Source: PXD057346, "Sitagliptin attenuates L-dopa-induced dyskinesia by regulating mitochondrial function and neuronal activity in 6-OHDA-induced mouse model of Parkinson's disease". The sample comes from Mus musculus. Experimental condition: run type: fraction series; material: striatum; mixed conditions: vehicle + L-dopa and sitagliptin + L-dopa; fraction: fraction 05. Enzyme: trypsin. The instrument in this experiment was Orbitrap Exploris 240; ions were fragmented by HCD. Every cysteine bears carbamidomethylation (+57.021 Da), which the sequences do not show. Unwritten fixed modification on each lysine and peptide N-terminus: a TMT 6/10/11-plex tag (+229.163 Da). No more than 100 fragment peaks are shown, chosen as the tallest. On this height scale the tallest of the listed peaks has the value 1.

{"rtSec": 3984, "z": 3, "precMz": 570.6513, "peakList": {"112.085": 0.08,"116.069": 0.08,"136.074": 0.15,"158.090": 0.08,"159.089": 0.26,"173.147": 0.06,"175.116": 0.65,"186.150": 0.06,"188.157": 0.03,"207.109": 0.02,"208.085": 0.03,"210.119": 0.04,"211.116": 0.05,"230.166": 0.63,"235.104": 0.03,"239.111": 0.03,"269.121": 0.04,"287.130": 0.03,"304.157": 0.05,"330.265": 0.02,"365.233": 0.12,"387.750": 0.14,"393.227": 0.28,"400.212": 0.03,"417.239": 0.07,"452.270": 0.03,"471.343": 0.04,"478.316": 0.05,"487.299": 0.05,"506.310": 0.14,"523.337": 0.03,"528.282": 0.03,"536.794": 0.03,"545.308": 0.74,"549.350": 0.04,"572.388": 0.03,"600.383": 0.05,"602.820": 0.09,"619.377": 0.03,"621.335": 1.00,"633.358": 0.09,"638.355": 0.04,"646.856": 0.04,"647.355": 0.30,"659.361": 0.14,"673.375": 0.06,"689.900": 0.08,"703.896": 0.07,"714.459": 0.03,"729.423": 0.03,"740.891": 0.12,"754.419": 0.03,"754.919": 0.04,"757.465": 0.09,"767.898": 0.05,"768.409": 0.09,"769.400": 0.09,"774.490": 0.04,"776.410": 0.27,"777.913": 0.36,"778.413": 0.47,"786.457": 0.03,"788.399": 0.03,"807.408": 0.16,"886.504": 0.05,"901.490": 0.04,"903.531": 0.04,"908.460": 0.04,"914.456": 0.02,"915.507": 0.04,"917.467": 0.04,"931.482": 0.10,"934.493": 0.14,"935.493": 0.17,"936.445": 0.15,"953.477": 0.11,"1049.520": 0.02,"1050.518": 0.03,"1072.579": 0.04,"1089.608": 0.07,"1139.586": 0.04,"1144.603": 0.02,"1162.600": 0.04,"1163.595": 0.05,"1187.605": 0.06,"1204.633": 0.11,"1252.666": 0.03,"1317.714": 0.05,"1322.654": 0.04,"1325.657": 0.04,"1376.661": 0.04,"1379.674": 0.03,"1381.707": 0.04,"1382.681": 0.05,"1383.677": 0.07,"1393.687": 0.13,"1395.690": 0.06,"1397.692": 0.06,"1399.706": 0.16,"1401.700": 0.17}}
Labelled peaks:
y(1)+	175.116
y(2)+	304.157
y(3)+	417.239
y(4)+	774.490
y(4)++	387.750
y(5)+	903.531
y(5)++	452.270
y(6)+	1089.608
y(6)++	545.308
y(7)+	1204.633
y(7)++	602.820
y(8)+	1317.714
y(8)++	659.361
b(1)+	393.227
b(2)+	506.310
b(3)+	621.335
b(4)+	807.408
b(5)+	936.445
b(6)++	647.355
b(7)++	703.896
b(8)++	768.409
y(1)-NH3+	158.090
y(2)-NH3+	287.130
y(3)-NH3+	400.212
y(4)-NH3+	757.465
y(5)-NH3+	886.504
y(6)-NH3+	1072.579
y(6)-NH3++	536.794
y(7)-NH3+	1187.605
b(6)-H2O++	638.355
a(1)+	365.233
a(2)+	478.316
a(5)+	908.460
internal KL	471.343
internal EK	487.299
internal EKL	600.383
internal WEK	673.375
internal EKLE	729.423
internal WEKL	786.457
internal DWEK	788.399
imm(R-NH3)	112.085
imm(Y)	136.074
imm(W)	159.089
intact tag	230.166
Peptide call: YIDWEKLER (confidence 0.99)
PTMs: only the fixed ones; Formula: C74[13C]8H126N16[15N]2O21; Calculated monoisotopic mass: 1708.9554 Da; Mass error: -13.6 ppm; Bonds covered: 8 of 8; Protein match: Protein kinase C beta type (Prkcb, P68404); Position in protein: 602-610; Observed mass: 1708.932 Da; Stretches of unproven order: none